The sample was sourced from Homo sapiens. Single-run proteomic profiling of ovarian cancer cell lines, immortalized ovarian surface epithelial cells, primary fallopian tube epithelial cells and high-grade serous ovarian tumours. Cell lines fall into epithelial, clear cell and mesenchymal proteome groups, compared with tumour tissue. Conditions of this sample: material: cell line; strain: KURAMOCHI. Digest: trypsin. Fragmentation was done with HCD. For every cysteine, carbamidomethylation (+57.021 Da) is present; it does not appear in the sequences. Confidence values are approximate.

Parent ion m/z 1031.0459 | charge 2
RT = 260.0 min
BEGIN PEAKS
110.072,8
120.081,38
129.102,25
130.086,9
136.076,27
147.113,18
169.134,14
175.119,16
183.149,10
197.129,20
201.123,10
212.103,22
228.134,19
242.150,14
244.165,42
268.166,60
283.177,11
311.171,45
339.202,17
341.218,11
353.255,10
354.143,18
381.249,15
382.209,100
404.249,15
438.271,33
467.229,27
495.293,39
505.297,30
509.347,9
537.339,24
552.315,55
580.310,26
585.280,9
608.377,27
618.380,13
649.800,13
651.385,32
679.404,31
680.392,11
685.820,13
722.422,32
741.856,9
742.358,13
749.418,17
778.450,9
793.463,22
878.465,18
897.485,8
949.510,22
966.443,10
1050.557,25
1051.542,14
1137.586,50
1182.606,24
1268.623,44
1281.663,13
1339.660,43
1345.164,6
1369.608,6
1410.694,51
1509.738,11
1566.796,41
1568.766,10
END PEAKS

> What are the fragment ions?
y1 at 147.113, y4 at 404.249, y5 at 505.297, y6 at 618.380, y7 at 749.418, y8 at 878.465, y9 at 949.510, y10 at 1050.557, y11 at 1137.586, y12 at 1268.623, y13 at 1339.660, y14 at 1410.694, y16 at 1566.796, b2 at 212.103, b3 at 311.171, b4 at 382.209, b5 at 495.293, b6 at 552.315, b7 at 651.385, b8 at 722.422, b9 at 793.463, y1-H2O at 129.102, y1-NH3 at 130.086, a3 at 283.177, int(PV-CO) at 169.134, int(PV) at 197.129, int(GVA) at 228.134, int(AIG) at 242.150, int(PVA) at 268.166, int(VAIG) at 341.218, int(PVAI) at 381.249, int(PVAIG) at 438.271, int(PVAIGV) at 537.339

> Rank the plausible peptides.
[Carbamyl]-APVAIGVAAMSTAEMLTSGLK - almost certain, 99%

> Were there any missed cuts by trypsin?
There are none.